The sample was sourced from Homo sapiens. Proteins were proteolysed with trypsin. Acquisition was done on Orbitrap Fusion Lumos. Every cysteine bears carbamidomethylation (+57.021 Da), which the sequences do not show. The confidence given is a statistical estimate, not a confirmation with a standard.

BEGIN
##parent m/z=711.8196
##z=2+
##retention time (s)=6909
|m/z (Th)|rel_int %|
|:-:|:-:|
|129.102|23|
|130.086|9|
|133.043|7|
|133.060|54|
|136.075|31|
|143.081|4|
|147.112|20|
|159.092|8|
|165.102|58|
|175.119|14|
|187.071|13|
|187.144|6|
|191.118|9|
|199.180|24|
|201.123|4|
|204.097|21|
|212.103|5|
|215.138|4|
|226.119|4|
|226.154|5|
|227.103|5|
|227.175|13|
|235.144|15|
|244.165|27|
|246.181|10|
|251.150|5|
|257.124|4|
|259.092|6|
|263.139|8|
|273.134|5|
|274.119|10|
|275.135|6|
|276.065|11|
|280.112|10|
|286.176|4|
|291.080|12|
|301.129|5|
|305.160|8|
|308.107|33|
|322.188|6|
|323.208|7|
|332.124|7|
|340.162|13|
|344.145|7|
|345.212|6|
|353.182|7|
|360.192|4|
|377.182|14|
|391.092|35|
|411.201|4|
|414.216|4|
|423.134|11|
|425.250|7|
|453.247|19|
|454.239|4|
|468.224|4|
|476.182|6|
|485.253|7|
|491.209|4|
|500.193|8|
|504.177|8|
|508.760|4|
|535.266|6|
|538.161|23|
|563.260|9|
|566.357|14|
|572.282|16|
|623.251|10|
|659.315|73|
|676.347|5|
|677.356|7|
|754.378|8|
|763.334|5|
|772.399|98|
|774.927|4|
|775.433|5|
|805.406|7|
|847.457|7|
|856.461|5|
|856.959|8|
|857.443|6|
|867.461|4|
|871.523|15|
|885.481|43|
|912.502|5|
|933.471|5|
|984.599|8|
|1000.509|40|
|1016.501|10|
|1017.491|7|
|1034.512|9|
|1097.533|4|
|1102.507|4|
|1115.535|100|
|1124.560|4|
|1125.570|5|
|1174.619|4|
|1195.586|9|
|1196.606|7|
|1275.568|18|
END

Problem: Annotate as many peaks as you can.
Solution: 175.119 (y1+) | 322.188 (y2+) | 485.253 (y3+) | 572.282 (y4+) | 659.315 (y5+) | 772.399 (y6+) | 885.481 (y7+) | 1000.509 (y8+) | 1115.535 (y9+) | 1275.568 (y10+) | 308.107 (b2+) | 423.134 (b3+) | 538.161 (b4+) | 305.160 (y2-NH3+) | 468.224 (y3-NH3+) | 1097.533 (y9-H2O+) | 280.112 (a2+) | 199.180 (int. IL-CO) | 201.123 (int. LS) | 227.175 (int. IL) | 276.065 (int. CD) | 344.145 (int. DDI) | 391.092 (int. CDD) | 504.177 (int. CDDI) | 133.043 (imm. C(cam)) | 136.075 (imm. Y)

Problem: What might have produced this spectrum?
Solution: FCDDILSSYFR
Estimated confidence: near certain, 99%

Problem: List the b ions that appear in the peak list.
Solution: b2, b3 and b4.

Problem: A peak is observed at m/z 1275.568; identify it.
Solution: The peak at m/z 1275.568 belongs to y10+, i.e. the last 10 residues (CDDILSSYFR), charge 1+.

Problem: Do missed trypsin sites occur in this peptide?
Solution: Count: 0.

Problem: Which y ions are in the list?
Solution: y1, y2, y3, y4, y5, y6, y7, y8, y9 and y10.